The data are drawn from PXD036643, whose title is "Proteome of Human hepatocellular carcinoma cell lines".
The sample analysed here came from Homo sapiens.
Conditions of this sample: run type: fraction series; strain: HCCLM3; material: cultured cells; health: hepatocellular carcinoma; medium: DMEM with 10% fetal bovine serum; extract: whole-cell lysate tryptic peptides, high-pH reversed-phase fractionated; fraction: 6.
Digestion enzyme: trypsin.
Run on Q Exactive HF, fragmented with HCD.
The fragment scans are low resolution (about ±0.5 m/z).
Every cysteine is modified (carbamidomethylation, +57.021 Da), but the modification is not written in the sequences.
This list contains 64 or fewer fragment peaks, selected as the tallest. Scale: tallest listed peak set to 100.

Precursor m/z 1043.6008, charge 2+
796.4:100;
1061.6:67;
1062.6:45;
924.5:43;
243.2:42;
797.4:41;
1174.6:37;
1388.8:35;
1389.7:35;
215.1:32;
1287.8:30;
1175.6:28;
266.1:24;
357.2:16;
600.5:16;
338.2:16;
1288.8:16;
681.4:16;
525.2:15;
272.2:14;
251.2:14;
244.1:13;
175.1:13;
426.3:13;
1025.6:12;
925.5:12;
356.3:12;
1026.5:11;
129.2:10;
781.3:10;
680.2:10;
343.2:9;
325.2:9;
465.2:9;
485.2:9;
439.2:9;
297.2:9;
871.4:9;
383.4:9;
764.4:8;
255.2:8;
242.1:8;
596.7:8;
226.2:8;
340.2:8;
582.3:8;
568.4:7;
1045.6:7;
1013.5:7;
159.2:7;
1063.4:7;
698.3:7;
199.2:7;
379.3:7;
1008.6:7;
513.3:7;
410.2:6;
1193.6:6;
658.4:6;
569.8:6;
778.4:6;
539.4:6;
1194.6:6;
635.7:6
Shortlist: {"ELLENVTLIHKPVSLQPR": "confident, 99%"}
Theoretical neutral mass: 2085.1946 Da; Precursor mass error: -3.6 ppm; Matched intensity: 68%; Cleavages seen: 13 of 17; Source protein: Ubiquitin carboxyl-terminal hydrolase 10 (USP10, Q14694); Organism: Homo sapiens; Neutral mass: 2085.187 Da; Order not fixed by the main ion series: E1-L2, N5-V6, P12-V13, L15-Q16
Peaks accounted for:
796.4:100 = y7;
1061.6:67 = y9;
1062.6:45 = y9 M+1;
924.5:43 = y8;
243.2:42 = b2;
797.4:41 = y7 M+1;
1174.6:37 = y10;
1388.8:35 = y12;
1389.7:35 = y12 M+1;
215.1:32 = a2;
1287.8:30 = y11;
1175.6:28 = y10 M+1;
266.1:24 = ?;
357.2:16 = ?;
600.5:16 = y5;
338.2:16 = b3-H2O;
1288.8:16 = y11 M+1;
681.4:16 = y6-H2O or b6-NH3;
525.2:15 = ?;
272.2:14 = y2;
251.2:14 = ?;
244.1:13 = ?;
175.1:13 = y1;
426.3:13 = ?;
1025.6:12 = b9;
925.5:12 = y8 M+1;
356.3:12 = b3;
1026.5:11 = ?;
129.2:10 = ?;
781.3:10 = b7-H2O;
680.2:10 = ?;
343.2:9 = ?;
325.2:9 = ?;
465.2:9 = ?;
485.2:9 = b4;
439.2:9 = ?;
297.2:9 = ?;
871.4:9 = ?;
383.4:9 = ?;
764.4:8 = ?;
255.2:8 = y2-NH3;
242.1:8 = ?;
596.7:8 = ?;
226.2:8 = ?;
340.2:8 = ?;
582.3:8 = ?;
568.4:7 = ?;
1045.6:7 = ?;
1013.5:7 = ?;
159.2:7 = ?;
1063.4:7 = ?;
698.3:7 = b6;
199.2:7 = ?;
379.3:7 = ?;
1008.6:7 = b9-NH3;
513.3:7 = y4;
410.2:6 = ?;
1193.6:6 = ?;
658.4:6 = ?;
569.8:6 = ?;
778.4:6 = y7-H2O;
539.4:6 = ?;
1194.6:6 = ?;
635.7:6 = ?